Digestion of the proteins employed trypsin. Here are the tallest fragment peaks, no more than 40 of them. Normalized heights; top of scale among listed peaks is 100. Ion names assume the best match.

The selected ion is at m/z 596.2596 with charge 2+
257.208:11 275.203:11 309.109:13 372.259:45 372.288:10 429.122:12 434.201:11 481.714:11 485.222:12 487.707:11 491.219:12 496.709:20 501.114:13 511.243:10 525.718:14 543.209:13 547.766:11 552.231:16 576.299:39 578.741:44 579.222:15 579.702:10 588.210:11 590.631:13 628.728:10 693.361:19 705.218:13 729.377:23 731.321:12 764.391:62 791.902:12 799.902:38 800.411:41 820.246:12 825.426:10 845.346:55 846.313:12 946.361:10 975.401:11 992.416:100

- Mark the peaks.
  275.203 = y2; 372.259 = y3; 487.707 = y7-H2O++; 496.709 = y7++; 552.231 = y8-NH3++; 705.218 = b5; 820.246 = b6; 845.346 = y6; 975.401 = y7-NH3; 992.416 = y7

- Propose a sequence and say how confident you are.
  1. AQFDY[Phospho]DPKK, 0.99

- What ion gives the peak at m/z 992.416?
  At m/z 992.416: y7, corresponding to the last 7 residues (FDYDPKK), charge 1+.

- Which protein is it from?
  55 kDa erythrocyte membrane protein (MPP1, Q00013), residues 165 to 173.

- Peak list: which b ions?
  b5 and b6.